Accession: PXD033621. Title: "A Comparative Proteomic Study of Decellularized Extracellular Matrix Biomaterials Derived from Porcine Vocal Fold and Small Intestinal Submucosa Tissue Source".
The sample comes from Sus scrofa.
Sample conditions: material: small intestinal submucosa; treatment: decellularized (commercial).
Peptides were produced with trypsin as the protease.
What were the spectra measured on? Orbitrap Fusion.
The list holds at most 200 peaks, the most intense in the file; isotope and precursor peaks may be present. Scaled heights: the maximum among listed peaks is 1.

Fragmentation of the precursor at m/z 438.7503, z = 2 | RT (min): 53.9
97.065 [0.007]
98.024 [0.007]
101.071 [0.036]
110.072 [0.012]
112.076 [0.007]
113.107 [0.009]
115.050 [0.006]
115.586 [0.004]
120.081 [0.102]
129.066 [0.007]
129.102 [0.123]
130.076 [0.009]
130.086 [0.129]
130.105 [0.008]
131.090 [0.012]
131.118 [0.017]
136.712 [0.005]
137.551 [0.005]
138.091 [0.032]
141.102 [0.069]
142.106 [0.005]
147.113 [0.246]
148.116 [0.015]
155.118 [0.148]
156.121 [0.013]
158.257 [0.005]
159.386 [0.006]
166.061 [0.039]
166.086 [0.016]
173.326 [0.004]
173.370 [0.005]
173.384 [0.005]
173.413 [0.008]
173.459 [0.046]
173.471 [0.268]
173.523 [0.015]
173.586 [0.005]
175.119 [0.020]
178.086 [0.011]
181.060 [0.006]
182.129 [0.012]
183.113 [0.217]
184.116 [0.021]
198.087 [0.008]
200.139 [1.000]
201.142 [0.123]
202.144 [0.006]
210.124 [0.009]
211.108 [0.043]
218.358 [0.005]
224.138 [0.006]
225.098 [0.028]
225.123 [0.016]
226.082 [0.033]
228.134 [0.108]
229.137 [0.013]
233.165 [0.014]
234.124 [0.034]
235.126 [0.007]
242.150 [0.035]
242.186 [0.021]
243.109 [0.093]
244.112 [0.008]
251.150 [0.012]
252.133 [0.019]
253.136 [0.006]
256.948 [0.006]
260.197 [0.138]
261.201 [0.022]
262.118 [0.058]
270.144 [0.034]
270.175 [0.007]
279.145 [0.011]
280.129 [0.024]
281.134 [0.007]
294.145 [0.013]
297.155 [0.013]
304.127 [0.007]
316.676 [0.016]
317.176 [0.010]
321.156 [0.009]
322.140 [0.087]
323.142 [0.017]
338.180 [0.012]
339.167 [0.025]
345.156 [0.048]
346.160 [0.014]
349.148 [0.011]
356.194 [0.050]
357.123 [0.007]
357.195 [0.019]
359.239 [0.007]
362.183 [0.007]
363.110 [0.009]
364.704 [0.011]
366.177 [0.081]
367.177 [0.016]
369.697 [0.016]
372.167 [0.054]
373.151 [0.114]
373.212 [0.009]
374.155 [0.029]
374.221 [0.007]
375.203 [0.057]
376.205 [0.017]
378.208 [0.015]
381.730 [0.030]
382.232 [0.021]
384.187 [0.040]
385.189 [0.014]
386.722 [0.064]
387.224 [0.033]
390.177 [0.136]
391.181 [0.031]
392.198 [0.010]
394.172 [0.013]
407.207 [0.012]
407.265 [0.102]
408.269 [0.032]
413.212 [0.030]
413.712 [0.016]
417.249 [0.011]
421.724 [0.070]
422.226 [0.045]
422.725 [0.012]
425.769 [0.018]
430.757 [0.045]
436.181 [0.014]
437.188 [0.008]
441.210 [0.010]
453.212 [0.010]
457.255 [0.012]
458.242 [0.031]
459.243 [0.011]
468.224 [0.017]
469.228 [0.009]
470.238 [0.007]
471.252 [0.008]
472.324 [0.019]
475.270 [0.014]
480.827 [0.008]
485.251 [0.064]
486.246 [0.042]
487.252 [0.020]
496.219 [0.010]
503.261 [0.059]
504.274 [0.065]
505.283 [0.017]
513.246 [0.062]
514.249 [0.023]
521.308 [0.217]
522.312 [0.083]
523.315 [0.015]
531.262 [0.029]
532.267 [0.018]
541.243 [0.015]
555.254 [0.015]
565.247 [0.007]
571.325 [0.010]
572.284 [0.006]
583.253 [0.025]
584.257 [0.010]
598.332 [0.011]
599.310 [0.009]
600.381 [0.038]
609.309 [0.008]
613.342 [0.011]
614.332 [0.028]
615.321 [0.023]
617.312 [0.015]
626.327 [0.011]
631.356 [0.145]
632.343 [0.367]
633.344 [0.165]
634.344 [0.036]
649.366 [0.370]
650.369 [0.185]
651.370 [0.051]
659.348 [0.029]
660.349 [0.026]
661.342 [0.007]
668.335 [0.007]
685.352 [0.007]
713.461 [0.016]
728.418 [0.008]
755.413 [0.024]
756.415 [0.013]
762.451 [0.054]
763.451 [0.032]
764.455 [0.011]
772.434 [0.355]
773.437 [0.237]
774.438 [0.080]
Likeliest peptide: NLQNFLK [99%]
PTMs: none; Elemental formula: C40H65N11O11; Calculated mass: 875.4865 Da; Mass error: -0.5 ppm; Share of listed intensity explained: 53%; Backbone bonds with an ion: 6 of 6; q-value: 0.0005; Neutral mass: 875.486 Da; Order not shown by the fragments: none
Ions assigned: Imm-Q at 101.071, Imm-F at 120.081, y(1)-H2O at 129.102, y(1)-NH3 at 130.086, y(1)-H2O 13C at 130.105, y(1)-NH3 13C at 131.090, y(1) at 147.113, y(1) 13C at 148.116, a(2) at 200.139, a(2) 13C at 201.142, a(2) 13C2 at 202.144, b(2)-H2O at 210.124, b(2)-NH3 at 211.108, b(2) at 228.134, b(2) 13C at 229.137, int(NF-CO) at 234.124, int(NF-CO) 13C at 235.126, int(LQ) at 242.150, y(2)-H2O at 242.186, int(QN) at 243.109, int(QN) 13C at 244.112, y(2) at 260.197, y(2) 13C at 261.201, int(NF) at 262.118, y(5)-NH3^2 at 316.676, y(5)-NH3^2 13C at 317.176, b(3)-H2O at 338.180, b(3)-NH3 at 339.167, b(3) at 356.194, b(3) 13C at 357.195, y(6)-NH3^2 at 373.212, int(NFL) at 375.203, int(NFL) 13C at 376.205, y(6)^2 at 381.730, y(6)^2 13C at 382.232, int(QNF) at 390.177, int(QNF) 13C at 391.181, y(3) at 407.265, y(3) 13C at 408.269, b(4)-NH3 at 453.212, b(4) at 470.238, int(LQNF) at 503.261, y(4) at 521.308, y(4) 13C at 522.312, y(4) 13C2 at 523.315, y(5)-NH3 at 632.343, y(5)-NH3 13C at 633.344, y(5)-NH3 13C2 at 634.344, y(5) at 649.366, y(5) 13C at 650.369, y(5) 13C2 at 651.370, y(6) at 762.451, y(6) 13C at 763.451, y(6) 13C2 at 764.455